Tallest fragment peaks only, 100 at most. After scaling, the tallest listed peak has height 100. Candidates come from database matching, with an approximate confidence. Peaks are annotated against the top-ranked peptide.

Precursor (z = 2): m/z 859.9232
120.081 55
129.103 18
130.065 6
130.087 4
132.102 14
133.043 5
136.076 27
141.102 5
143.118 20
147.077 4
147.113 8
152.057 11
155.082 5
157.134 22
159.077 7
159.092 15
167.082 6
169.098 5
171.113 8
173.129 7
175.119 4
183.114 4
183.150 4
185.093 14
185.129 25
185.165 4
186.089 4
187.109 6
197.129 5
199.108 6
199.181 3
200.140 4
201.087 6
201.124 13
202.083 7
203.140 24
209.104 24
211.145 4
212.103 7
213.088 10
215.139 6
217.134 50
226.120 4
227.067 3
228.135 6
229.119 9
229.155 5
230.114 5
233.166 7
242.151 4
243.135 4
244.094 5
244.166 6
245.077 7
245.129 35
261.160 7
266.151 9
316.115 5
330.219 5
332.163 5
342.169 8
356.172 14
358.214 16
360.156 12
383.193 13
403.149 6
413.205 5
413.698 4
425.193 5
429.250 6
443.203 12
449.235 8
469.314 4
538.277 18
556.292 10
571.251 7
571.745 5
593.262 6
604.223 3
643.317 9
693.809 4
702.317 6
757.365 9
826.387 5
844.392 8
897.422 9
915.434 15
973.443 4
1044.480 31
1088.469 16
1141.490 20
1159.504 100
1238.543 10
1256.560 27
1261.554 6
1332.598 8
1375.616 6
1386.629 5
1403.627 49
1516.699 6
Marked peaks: {"y_1": 132.102, "y_2": 203.140, "b_2": 209.104, "b_3": 356.172, "b_4": 443.203, "b_5": 556.292, "b_6": 643.317, "b_7": 757.365, "b_8": 844.392, "b_9": 915.434, "b_10": 1044.480, "b_11": 1159.504, "b_12": 1256.560, "b_13": 1403.627, "b_13 2+": 702.317, "b_14": 1516.699, "y_2-H2O": 185.129, "b_4-H2O": 425.193, "b_5-H2O": 538.277, "b_8-H2O": 826.387, "b_8-H2O 2+": 413.698, "b_9-H2O": 897.422, "b_11-H2O": 1141.490, "b_11-H2O 2+": 571.251, "b_11-NH3 2+": 571.745, "b_12-H2O": 1238.543, "b_13-NH3 2+": 693.809, "int(SA)": 159.077, "int(SI-CO)": 173.129, "int(SI-H2O)": 183.114, "int(DP-CO)": 185.093, "int(AE)": 201.087, "int(SI)": 201.124, "int(SN)": 202.083, "int(DP)": 213.088, "int(PF-CO)": 217.134, "int(ED-H2O)": 227.067, "int(FI-CO)": 233.166, "int(ED)": 245.077, "int(PF)": 245.129, "int(FI)": 261.160, "int(AED)": 316.115, "int(PFI)": 358.214, "int(DPF)": 360.156, "int(SAED)": 403.149, "int(PFIA)": 429.250, "immonium F": 120.081}
Best match: AHFSISNSAEDPFIAI
Match confidence: 0.99
Also possible: none in contention
Theoretical neutral mass: 1717.8312 Da
Precursor error: +0.4 ppm
Share of listed intensity explained: 66%
Bond coverage: 14 of 15
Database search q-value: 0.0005
Measured neutral mass: 1717.832 Da
Termini: one end was not made by the enzyme
Order not shown by the fragments: A1-H2

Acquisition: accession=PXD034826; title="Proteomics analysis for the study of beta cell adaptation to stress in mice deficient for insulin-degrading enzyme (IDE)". Species of origin: Mus musculus. Sample conditions: strain: NOD; material: pancreatic islets. Digestion enzyme: trypsin. MS/MS acquired on timsTOF. Note that fragments of known charge are reported as if singly charged.